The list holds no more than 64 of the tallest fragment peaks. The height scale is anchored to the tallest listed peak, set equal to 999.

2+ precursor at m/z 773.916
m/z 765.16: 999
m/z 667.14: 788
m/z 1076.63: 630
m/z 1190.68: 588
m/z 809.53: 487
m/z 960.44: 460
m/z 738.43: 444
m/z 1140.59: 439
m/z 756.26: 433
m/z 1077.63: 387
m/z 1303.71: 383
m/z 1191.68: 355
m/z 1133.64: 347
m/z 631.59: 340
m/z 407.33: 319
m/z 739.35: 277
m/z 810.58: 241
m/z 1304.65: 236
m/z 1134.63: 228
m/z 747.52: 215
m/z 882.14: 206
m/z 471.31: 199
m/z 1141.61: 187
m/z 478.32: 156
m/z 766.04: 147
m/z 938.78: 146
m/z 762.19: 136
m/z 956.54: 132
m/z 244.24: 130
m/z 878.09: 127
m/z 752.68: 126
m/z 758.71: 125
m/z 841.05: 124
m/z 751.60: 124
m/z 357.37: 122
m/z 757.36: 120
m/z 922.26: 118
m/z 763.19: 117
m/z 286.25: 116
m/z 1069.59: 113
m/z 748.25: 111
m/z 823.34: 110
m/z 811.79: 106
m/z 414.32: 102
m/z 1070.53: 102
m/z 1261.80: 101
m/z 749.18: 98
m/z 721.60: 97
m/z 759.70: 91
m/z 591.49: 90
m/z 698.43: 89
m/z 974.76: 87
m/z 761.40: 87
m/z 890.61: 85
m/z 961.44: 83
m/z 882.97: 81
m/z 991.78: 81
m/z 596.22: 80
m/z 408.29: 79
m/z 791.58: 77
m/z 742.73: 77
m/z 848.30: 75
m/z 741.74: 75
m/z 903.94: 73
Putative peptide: DVAAGGPGLAFIAYPK - very strong
Mods: none
Cleavages seen: 10 of 15
Stretches of unproven order: D1-V2, P7-L9, A10-F11, P15-K16
Peaks accounted for:
y2+	244.24
b3+	286.25
b4+	357.37
y3+	407.33
y3+ isotope	408.29
b5+	414.32
b6+	471.31
y4+	478.32
y5+	591.49
y13++	631.59
y14++	667.14
y6+ or b9+	738.43
parent-H2O++	765.16
y7+	809.53
y7+ isotope	810.58
b11+	956.54
b12+	1069.59
y10+	1076.63
y10+ isotope	1077.63
y11+	1133.64
y11+ isotope	1134.63
b13+	1140.59
b13+ isotope	1141.61
y12+	1190.68
y12+ isotope	1191.68
y13+	1261.80
b14+	1303.71
b14+ isotope	1304.65

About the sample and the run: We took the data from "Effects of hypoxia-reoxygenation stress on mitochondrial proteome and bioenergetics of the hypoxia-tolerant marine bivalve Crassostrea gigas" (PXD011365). Species: Magallana gigas. Sample details: material: gill mitochondria; extract: phosphoprotein-enriched mitochondrial proteins. Proteolysis was carried out with trypsin. Fragment masses are of low resolution, good to about 0.5 m/z.